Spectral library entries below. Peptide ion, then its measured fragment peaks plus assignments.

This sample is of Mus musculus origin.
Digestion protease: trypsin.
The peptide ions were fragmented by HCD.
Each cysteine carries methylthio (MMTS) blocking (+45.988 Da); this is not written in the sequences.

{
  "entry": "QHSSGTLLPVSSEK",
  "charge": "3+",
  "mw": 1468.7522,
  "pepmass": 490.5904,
  "mz": [70.066,72.081,74.061,84.045,84.081,86.093,86.097,101.071,102.055,104.053,110.072,112.087,120.081,127.050,129.066,129.102,130.050,130.086,131.082,136.076,147.076,147.113,155.081,157.061,157.098,158.092,169.134,173.092,173.128,175.071,175.119,181.097,183.150,187.108,189.087,193.098,197.128,198.089,199.108,199.180,201.087,201.123,204.134,207.459,215.139,217.082,223.108,223.155,225.098,227.175,229.794,230.150,240.134,246.156,248.114,248.161,249.098,251.150,258.145,260.197,266.125,276.155,276.170,284.160,287.063,303.294,323.674,335.146,336.130,342.176,345.211,353.158,353.182,363.187,371.190,376.681,450.219,480.904,497.217,500.235,518.313,549.287,562.236,563.223,568.287,580.246,589.347,598.213,598.258,612.787,646.341,666.324,675.322,676.312,683.347,693.331,711.340,759.428,805.425,889.431],
  "intensity": [25.17,10.03,1.99,7.01,13.93,1.63,100.00,6.84,9.19,4.46,22.41,1.68,8.12,1.32,1.68,19.91,1.17,14.70,1.34,11.72,2.35,20.64,1.50,1.86,1.26,1.99,12.52,1.74,2.08,1.94,13.72,1.18,1.47,1.29,2.05,1.18,8.09,1.20,1.38,11.04,1.49,2.22,1.44,30.32,1.87,4.13,1.74,2.33,1.64,1.25,1.19,2.11,1.55,1.34,1.29,6.23,3.98,4.42,2.59,2.66,2.42,2.40,1.40,2.49,4.19,13.22,16.32,1.66,1.33,1.23,3.43,1.42,1.35,2.19,1.23,1.22,16.70,1.67,5.42,2.63,2.38,7.24,5.76,6.99,1.47,8.72,4.14,1.19,9.75,1.16,39.84,1.42,2.54,1.70,2.35,9.58,11.48,1.55,1.86,1.57],
  "label": ["imm. P","imm. V","y1++","imm. E-H2O","imm. K-NH3","","imm. L/I","a1","imm. E","","imm. H","","","","","y1-H2O","","y1-NH3","","","internal-SS-CO","y1","","internal-SS-H2O","","","internal-PV-CO","y3-H2O++","","internal-SS","","","","internal-VS","internal-SE-CO","","internal-PV","","","internal-LL-CO","","","","","internal-TL","internal-SE","","","internal-HS","internal-LL","","","","","b2-H2O","","b2-NH3","","y2-H2O","","b2","y2","","internal-PVS","","","y6++","b3-H2O","b3-NH3","","","b3","","y3","internal-PVSS","","y4","","","internal-PVSSE","","y5","","","","b6-H2O","","","b6","","y6","","","","a7","b7-H2O","b7","y7","",""]
}
Probability correct: 99%

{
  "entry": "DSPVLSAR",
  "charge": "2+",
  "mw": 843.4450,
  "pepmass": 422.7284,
  "mz": [60.045,70.066,72.081,72.083,74.061,84.045,84.081,86.097,87.056,88.040,101.071,102.055,110.071,115.087,120.081,129.066,129.102,130.050,130.086,131.081,133.061,136.076,143.082,143.118,147.113,156.076,157.097,157.133,158.092,159.076,169.097,169.133,171.112,173.128,175.071,175.119,183.112,185.164,186.123,187.071,197.128,201.123,203.066,207.113,208.047,208.060,212.103,213.159,215.138,225.122,226.155,229.119,235.107,237.124,243.133,244.165,246.156,248.160,249.160,251.150,254.113,258.144,260.196,265.157,282.108,286.139,296.196,303.291,305.699,315.203,321.700,333.188,338.182,342.201,347.228,367.234,371.229,385.208,399.224,402.759,411.506,411.760,414.269,416.756,446.272,460.251,460.313,498.291,513.274,529.311,545.341,559.385,589.293,610.394,621.404,642.393,674.371,688.423,745.446,746.346],
  "intensity": [2.06,28.86,100.00,1.03,3.47,6.05,16.89,36.52,4.68,5.04,2.50,9.01,16.52,3.72,5.16,2.92,30.40,4.23,6.01,2.33,7.81,20.07,3.42,24.89,13.89,1.84,16.80,2.30,1.04,2.99,1.62,22.84,5.71,1.13,11.66,9.81,2.58,3.12,2.72,3.16,24.88,5.63,3.99,9.17,7.70,2.62,2.03,2.62,2.00,2.10,2.14,3.45,2.04,1.52,1.06,13.12,1.09,10.57,3.86,1.02,2.98,1.63,2.38,1.87,3.74,13.24,3.09,3.72,11.16,1.02,26.46,6.99,2.65,2.10,10.33,2.63,1.10,3.21,6.92,1.74,3.39,3.25,4.01,5.51,25.59,2.95,6.45,2.85,2.42,3.21,8.26,4.34,2.63,3.49,1.07,5.91,3.85,3.07,10.95,1.91],
  "label": ["imm. S","imm. P","imm. V","","","","","imm. L/I","","a1","","","","","","","","","","","","","","","","","","","y1-NH3","","","","","","a2","y1","","","","","","","b2","","","","","","","","","","","","","","y2","","","","","","","","b3-H2O","","","","","","y6++","y3","","","","","internal-VLSA","","","","","","","","y4","","","","","","y5","","","","","y6","","","",""]
}
Probability correct: 99%